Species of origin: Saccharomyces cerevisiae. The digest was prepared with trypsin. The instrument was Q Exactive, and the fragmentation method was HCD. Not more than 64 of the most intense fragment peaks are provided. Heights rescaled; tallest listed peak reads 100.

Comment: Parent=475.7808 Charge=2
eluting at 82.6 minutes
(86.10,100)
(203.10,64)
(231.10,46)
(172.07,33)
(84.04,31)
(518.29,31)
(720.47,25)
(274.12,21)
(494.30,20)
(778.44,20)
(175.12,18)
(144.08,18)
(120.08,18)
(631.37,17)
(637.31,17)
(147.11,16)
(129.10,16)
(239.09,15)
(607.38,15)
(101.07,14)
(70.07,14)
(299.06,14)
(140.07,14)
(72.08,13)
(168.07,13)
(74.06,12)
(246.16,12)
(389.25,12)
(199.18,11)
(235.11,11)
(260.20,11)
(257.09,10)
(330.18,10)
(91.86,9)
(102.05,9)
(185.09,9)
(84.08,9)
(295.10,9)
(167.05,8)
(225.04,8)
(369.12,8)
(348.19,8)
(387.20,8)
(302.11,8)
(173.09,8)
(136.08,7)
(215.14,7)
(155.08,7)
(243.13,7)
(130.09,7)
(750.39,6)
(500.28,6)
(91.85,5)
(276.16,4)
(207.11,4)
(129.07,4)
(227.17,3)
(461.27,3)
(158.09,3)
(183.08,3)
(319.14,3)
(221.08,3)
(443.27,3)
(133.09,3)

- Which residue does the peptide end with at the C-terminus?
  Lysine, written K.

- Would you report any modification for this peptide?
  No, none.

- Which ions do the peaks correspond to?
  74.06	a1
84.04	immonium E-H2O
84.08	immonium K-NH3
86.10	immonium L/I
102.05	immonium E
120.08	immonium F
129.10	y1-H2O
130.09	y1-NH3
147.11	y1
203.10	a2
231.10	b2
260.20	y2
330.18	internal ISF-H2O
348.19	internal ISF
461.27	internal LISF
494.30	y4
607.38	y5
720.47	y6

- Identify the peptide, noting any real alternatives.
  TELISFLK
Estimated confidence: secure, 99%

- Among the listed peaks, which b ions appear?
  b2.